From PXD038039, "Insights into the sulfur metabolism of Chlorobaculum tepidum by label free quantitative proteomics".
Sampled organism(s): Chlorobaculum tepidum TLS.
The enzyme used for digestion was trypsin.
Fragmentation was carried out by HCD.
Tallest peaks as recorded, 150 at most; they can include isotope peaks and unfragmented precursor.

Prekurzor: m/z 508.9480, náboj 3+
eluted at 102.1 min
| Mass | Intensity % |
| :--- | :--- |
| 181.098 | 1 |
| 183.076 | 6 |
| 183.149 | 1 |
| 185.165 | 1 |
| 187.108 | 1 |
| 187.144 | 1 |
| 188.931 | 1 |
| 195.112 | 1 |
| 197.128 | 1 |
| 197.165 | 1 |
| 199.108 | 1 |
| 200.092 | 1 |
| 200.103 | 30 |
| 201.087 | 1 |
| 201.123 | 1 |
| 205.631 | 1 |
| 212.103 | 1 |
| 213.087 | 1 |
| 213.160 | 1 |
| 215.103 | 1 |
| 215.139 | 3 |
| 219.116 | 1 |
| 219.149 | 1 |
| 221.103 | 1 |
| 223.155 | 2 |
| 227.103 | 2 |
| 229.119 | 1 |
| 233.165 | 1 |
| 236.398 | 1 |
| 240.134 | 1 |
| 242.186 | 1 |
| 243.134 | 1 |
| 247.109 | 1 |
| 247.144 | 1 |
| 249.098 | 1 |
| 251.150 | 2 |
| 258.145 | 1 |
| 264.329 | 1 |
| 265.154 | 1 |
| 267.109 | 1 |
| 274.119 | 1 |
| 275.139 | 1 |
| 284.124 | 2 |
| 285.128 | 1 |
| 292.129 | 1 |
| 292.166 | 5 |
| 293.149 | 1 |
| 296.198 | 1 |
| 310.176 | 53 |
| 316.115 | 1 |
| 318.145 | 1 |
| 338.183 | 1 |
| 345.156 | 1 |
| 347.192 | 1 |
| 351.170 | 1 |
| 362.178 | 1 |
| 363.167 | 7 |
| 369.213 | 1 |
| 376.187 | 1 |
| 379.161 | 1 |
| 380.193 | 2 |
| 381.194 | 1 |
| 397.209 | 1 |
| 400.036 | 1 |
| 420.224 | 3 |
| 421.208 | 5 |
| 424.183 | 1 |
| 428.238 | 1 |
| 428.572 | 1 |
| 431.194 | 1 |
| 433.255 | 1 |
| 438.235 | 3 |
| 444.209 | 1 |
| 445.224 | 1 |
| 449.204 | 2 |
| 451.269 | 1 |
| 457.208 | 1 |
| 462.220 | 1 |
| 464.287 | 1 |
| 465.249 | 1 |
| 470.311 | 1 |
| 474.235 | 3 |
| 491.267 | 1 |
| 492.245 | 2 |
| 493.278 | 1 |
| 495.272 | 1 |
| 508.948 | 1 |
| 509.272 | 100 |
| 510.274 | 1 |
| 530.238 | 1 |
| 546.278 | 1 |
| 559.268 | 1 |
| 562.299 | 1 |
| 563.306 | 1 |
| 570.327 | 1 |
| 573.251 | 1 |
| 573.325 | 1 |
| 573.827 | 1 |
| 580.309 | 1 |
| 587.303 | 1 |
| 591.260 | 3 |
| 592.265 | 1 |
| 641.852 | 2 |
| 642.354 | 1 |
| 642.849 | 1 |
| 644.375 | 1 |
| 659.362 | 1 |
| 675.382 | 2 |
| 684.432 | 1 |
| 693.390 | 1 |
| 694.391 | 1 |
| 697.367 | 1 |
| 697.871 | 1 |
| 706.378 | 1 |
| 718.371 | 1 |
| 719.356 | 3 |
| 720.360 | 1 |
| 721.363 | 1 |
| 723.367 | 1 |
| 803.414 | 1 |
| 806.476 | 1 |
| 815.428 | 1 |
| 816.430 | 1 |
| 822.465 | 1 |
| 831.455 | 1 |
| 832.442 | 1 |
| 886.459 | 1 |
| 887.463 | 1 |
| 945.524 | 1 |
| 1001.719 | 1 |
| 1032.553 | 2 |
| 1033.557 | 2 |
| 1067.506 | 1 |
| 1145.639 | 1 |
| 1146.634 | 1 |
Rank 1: LEHLSLLKEDAEK
Estimated probability: 99%
Calculated monoisotopic mass: 1523.8195 Da
Precursor error: +1.7 ppm
Share of listed intensity explained: 13%
Backbone bonds with an ion: 10 of 12
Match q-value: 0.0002
Protein's organism: Chlorobaculum tepidum
Observed mass: 1523.822 Da
Peptide ends: one end was not made by the enzyme
Stretches of unproven order: A11-K13
Peak identities:
- a2, 215.139
- b2, 243.134
- b4²⁺, 247.144
- y2-H2O, 258.145
- y3, 347.192
- b3-H2O, 362.178
- b3, 380.193
- b3 13C, 381.194
- y11³⁺, 428.238
- y11³⁺ 13C, 428.572
- y4-H2O, 444.209
- y4, 462.220
- b4, 493.278
- prec³⁺, 508.948
- b5-H2O, 562.299
- b5-H2O 13C, 563.306
- y5-H2O, 573.251
- y10²⁺, 573.325
- y10²⁺ 13C, 573.827
- b5, 580.309
- y5, 591.260
- y5 13C, 592.265
- y11²⁺, 641.852
- y11²⁺ 13C, 642.354
- b6-H2O, 675.382
- b6, 693.390
- b6 13C, 694.391
- y12-H2O²⁺, 697.367
- y12-H2O²⁺ 13C, 697.871
- y12²⁺, 706.378
- y6, 719.356
- y6 13C, 720.360
- y6 13C2, 721.363
- b7, 806.476
- y7, 832.442
- y8, 945.524
- y9, 1032.553
- y9 13C, 1033.557
- y10, 1145.639
- y10 13C, 1146.634